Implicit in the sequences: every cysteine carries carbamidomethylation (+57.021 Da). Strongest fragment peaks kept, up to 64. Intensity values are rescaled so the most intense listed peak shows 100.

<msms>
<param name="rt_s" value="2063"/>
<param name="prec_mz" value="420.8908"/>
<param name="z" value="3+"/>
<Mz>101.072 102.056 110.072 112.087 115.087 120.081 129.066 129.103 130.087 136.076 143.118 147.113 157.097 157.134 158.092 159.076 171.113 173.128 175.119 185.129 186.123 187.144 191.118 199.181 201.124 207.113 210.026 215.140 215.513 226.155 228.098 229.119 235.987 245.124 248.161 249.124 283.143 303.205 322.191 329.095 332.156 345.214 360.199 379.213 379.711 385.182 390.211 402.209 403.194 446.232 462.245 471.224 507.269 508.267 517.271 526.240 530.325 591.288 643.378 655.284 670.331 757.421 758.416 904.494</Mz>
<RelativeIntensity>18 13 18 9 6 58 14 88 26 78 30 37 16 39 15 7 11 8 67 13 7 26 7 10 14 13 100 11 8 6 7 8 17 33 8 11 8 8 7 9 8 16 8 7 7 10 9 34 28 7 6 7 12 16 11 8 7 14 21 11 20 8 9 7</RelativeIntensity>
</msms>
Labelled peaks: 147.113 y1; 303.205 y3; 643.378 y6; 322.191 y6(2+); 757.421 y7; 379.213 y7(2+); 904.494 y8; 517.271 y9(2+); 129.066 b2; 129.103 y1-H2O; 130.087 y1-NH3; 508.267 y9-H2O(2+); 471.224 b9-NH3(2+); 101.072 a2; 102.056 imm(E); 120.081 imm(F)
Sequence: AGVEFNPKDGVK
Confidence: high, 99%
Other candidates: none
Mods: none
Elemental formula: C56H89N15O18
Precursor mass error: -0.3 ppm
Matched intensity: 29%
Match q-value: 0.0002
Species: Ectocarpus siliculosus
Measured neutral mass: 1259.651 Da
Residues whose order the peaks leave open: A1-G2, P7-D9, G10-V11

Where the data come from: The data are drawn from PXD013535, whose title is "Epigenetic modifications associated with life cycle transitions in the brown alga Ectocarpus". Sample from Ectocarpus siliculosus. Sample details: strain: Ec32; material: histones from isolated nuclei; extract: acid-extracted histones, SDS-PAGE gel band, protease digest. Proteins were proteolysed with trypsin. The spectra come from Q Exactive HF-X, and fragmentation was by HCD.